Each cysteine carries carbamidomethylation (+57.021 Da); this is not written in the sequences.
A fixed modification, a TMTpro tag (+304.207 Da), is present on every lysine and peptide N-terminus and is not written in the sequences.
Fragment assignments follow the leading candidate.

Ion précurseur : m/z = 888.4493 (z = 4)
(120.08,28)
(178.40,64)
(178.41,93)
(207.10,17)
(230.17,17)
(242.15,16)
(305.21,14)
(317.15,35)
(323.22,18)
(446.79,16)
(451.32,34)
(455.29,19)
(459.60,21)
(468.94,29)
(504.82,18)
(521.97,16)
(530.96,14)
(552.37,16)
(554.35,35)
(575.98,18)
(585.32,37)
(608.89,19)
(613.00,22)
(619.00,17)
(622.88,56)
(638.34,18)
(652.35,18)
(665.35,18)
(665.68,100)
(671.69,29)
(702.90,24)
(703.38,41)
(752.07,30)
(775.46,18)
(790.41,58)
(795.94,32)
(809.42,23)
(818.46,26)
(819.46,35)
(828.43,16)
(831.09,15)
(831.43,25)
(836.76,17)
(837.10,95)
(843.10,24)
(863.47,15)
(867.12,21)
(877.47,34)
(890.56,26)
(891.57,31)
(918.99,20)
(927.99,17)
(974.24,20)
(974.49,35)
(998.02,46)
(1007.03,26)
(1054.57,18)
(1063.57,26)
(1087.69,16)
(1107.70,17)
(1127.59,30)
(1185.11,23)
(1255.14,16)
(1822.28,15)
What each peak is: {"y2": 207.10, "b3++": 455.29, "b4++": 504.82, "b5": 1107.70, "b5++": 554.35, "b6++": 622.88, "b7++": 702.90, "b7+++": 468.94, "b8++": 795.94, "b8+++": 530.96, "b9++": 877.47, "b9+++": 585.32, "b10++": 927.99, "b10+++": 619.00, "b12++": 1007.03, "b12+++": 671.69, "b13++": 1063.57, "b14++": 1127.59, "b14+++": 752.07, "b15++": 1185.11, "b15+++": 790.41, "b16+++": 809.42, "b17+++": 843.10, "y3-H2O": 317.15, "b10-H2O++": 918.99, "b12-H2O++": 998.02, "b13-H2O++": 1054.57, "b17-H2O++": 1255.14, "internal-LQ": 242.15, "Imm-F": 120.08, "cleaved tag": 305.21}
Suggested sequence: KGDVVHCWYTGTLQDGTVFDTNIQTS (confident)
Modified residues: only the fixed ones
Formula: C144[13C]14H242N36[15N]4O50S
Monoisotopic mass: 3549.7695 Da
Error: -0.4 ppm
Explained intensity: 46%
Backbone bonds with an ion: 15 of 25
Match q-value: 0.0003
From protein: Peptidyl-prolyl cis-trans isomerase FKBP3 (FKBP3, Q00688)
Neutral mass: 3549.768 Da
Specificity: one end was not made by the enzyme

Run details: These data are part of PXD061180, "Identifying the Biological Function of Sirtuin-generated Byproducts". The sample comes from Homo sapiens. The sample: strain: HCT116; material: cell lysate; extract: soluble fraction after 48-58 °C heat gradient; multiplexed treatments: water control, O-acetyl-ADP-ribose, ADP-ribose, nicotinamide, NAD, AMP (1 mM each). Proteolysis: trypsin. The spectra come from Orbitrap Fusion Lumos, and fragmentation was by HCD.